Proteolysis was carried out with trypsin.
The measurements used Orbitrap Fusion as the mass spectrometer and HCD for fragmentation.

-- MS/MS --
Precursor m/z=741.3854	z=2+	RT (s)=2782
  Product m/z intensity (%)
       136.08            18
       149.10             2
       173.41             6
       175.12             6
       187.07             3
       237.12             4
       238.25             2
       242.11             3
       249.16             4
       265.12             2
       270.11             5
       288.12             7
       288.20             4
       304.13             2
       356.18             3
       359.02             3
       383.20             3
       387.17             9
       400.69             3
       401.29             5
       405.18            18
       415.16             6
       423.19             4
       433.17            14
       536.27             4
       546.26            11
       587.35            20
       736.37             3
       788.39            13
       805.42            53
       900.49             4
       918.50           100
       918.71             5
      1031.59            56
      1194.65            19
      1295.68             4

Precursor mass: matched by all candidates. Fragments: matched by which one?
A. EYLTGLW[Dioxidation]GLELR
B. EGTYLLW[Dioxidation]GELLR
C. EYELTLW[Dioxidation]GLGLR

Candidate B, EGTYLLW[Dioxidation]GELLR.

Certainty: fairly confident, 90%
Fragment assignments:
mz,ion
175.12,y1
288.20,y2
401.29,y3
587.35,y5
805.42,y6
918.50,y7
1031.59,y8
1194.65,y9
1295.68,y10
187.07,b2
288.12,b3
788.39,y6-NH3
900.49,y7-H2O
270.11,b3-H2O
433.17,b4-H2O
546.26,b5-H2O
136.08,immonium Y